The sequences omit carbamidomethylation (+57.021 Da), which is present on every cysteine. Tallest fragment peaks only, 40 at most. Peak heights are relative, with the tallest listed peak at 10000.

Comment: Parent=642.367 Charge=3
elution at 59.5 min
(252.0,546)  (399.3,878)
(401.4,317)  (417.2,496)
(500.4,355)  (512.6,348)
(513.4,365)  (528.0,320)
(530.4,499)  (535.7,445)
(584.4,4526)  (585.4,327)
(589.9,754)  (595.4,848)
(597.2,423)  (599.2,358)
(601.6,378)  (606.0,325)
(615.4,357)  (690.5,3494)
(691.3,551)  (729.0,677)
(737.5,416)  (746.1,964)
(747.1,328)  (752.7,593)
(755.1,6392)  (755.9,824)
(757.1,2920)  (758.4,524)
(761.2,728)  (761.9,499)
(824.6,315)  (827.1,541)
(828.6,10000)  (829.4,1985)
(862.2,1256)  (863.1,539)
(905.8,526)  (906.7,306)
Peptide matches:
1) [+27.9949]-IKFEVLPAPTRDEILR [likely]
2) IK[+27.9949]FEVLPAPTRDEILR [unlikely]
The doubt is over which residue is modified.
Source protein: RNA helicase (TCDM_07268, V5BEY7)
Residues: 426-441
Species: Trypanosoma cruzi
Neutral mass: 1924.079 Da
Annotation, taking the likeliest candidate: 530.4 (y4), 500.4 (y8(2+)), 535.7 (y9(2+)), 584.4 (y10(2+)), 690.5 (y12(2+)), 755.1 (y13(2+)), 828.6 (y14(2+)), 595.4 (y15(3+)), 417.2 (b3), 758.4 (b6), 513.4 (y4-17), 746.1 (y13-18(2+)), 399.3 (b3-18)

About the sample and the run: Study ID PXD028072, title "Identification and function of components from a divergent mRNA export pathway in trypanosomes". Taxon: Trypanosoma cruzi Dm28c. Sample conditions: strain: Dm28c; treatment: pull-down bait TcSub2. The digestion used trypsin. Instrument: LTQ Orbitrap XL ETD. Fragment masses are of low resolution, good to about 0.5 m/z.